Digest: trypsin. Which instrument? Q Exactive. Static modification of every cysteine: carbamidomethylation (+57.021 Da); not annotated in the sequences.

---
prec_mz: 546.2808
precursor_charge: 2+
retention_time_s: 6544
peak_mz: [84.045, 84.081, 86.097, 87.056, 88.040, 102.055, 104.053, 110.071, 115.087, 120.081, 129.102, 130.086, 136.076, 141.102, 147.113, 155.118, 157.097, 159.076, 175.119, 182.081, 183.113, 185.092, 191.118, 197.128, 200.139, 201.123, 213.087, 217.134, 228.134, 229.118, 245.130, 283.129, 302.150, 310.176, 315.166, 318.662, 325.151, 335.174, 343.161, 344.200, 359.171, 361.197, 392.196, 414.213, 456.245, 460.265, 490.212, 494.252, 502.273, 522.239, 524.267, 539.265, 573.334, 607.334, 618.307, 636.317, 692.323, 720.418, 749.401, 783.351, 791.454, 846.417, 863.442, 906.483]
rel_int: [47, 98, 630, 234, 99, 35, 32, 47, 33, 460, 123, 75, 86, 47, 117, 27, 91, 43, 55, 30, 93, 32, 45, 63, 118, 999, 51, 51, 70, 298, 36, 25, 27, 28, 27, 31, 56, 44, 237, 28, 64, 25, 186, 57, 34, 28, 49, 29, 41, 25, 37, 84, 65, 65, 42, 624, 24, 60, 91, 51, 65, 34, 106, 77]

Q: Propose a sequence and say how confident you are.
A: DLNLPFGGMK (confidence 99%)

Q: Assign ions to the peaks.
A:
* 84.081 = immonium K-17
* 86.097 = immonium L/I
* 87.056 = immonium N
* 88.040 = a1
* 104.053 = immonium M
* 120.081 = immonium F
* 129.102 = y1-18
* 130.086 = y1-17
* 147.113 = y1
* 200.139 = internal-LN-28
* 201.123 = a2
* 217.134 = internal-PF-28
* 228.134 = internal-LN
* 229.118 = b2
* 245.130 = internal-PF
* 302.150 = internal-PFG
* 315.166 = a3
* 318.662 = y6(2+)
* 325.151 = b3-18
* 335.174 = y3
* 343.161 = b3
* 359.171 = internal-PFGG
* 392.196 = y4
* 456.245 = b4
* 490.212 = internal-PFGGM
* 522.239 = y5-17
* 539.265 = y5
* 636.317 = y6
* 749.401 = y7
* 846.417 = y8-17
* 863.442 = y8